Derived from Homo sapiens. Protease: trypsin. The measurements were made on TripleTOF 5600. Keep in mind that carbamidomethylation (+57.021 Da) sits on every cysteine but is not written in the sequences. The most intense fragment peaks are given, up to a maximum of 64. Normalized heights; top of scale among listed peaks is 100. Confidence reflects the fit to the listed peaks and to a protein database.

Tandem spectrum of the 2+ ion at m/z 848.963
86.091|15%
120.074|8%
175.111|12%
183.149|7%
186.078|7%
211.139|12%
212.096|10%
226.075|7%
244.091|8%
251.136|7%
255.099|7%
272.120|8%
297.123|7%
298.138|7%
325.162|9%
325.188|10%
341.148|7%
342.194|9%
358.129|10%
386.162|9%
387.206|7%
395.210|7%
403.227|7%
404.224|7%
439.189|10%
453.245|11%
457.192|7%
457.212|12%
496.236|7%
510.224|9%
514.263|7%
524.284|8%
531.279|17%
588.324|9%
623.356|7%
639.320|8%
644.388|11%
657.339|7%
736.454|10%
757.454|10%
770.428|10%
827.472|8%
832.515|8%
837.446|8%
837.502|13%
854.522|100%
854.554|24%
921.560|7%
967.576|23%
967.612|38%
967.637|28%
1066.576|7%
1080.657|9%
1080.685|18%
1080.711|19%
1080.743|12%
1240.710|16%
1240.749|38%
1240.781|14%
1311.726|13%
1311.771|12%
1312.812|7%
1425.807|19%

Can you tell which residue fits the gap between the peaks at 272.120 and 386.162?
The residue mass of asparagine (N) is 114.043, which matches the gap of 114.042.

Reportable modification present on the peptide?
Nope.

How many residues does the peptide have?
15 amino acid residues.

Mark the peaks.
272.12: b3, 386.16: b4, 387.21: internal CIL, 403.23: y3, 439.19: b5-H2O, 457.21: b5, 514.26: y4-NH3, 531.28: y4, 757.45: y6, 854.52: y7, 967.58: y8, 1080.69: y9, 1240.71: y10, 1311.73: y11, 1425.81: y12

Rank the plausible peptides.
{"DGVNACILPLLQIDR": "99%"}

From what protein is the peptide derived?
Transient receptor potential cation channel subfamily V member 2 (TRPV2, Q9Y5S1), residues 129 to 143.

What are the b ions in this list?
b3, b4 and b5.

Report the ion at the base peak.
Assignment for m/z 854.522: y7, i.e. the last 7 residues (PLLQIDR), charge 1+.

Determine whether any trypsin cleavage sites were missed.
There are none.